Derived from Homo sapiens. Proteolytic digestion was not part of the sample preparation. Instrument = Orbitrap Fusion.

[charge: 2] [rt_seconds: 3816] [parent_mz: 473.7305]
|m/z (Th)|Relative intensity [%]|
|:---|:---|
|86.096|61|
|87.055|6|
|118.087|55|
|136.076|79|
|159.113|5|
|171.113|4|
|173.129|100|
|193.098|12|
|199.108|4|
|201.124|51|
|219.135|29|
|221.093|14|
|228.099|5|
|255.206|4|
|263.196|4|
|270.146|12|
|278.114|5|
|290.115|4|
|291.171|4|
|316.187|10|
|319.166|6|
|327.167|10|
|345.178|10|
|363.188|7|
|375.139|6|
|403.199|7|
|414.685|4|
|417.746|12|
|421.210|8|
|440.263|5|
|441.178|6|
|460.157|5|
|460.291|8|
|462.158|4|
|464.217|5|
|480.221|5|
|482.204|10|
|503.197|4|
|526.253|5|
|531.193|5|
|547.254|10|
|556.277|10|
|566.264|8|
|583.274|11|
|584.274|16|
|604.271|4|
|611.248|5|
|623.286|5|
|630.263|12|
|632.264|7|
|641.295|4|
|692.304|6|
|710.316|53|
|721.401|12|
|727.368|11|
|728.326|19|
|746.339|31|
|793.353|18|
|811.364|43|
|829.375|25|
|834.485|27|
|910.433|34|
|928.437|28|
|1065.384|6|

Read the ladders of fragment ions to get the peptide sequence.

Precursor neutral mass is 945.446 Da (m/z 473.7305, charge state 2+).

y series read C-terminus first; origin at water plus a proton (19.018):
y1 118.087: +99.069 = V
y2 219.135: +101.048 = T
y4 363.188: +144.053 = maybe G + S; order not shown
y5 526.253: +163.065 = Y
y6 583.274: +57.021 = G
y7 746.339: +163.065 = Y
End of the y ladder to MH+: 200.11 = maybe L/I + S, or T + V; order not shown

The b series is read from the N-terminus and starts from a proton (1.007):
b2 201.124: +200.117 = maybe L/I + S, or T + V; order not shown
b4 421.210: +220.086 = maybe G + Y; order not shown
b5 584.274: +163.064 = Y
b6 641.295: +57.021 = G
b7 728.326: +87.031 = S
b8 829.375: +101.049 = T
Last b ion to whole peptide (MH+, less water): 99.07 = V

These steps get as far as (200.117 Da)YGYGSTV, leaving the gaps open.

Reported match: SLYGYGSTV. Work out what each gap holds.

200.117 = SL (calculated 200.116)
The peptide's calculated mass is 945.444 Da.

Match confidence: secure, 99%
Peak assignments: 118.087 is y1 | 219.135 is y2 | 363.188 is y4 | 526.253 is y5 | 583.274 is y6 | 746.339 is y7 | 201.124 is b2 | 421.210 is b4 | 584.274 is b5 | 641.295 is b6 | 728.326 is b7 | 829.375 is b8 | 345.178 is y4-18 | 403.199 is b4-18 | 566.264 is b5-18 | 623.286 is b6-18 | 710.316 is b7-18 | 811.364 is b8-18 | 173.129 is a2 | 556.277 is a5 | 193.098 is int. YG-28 | 221.093 is int. YG | 278.114 is int. GYG | 441.178 is int. YGYG | 86.096 is immonium L/I | 136.076 is immonium Y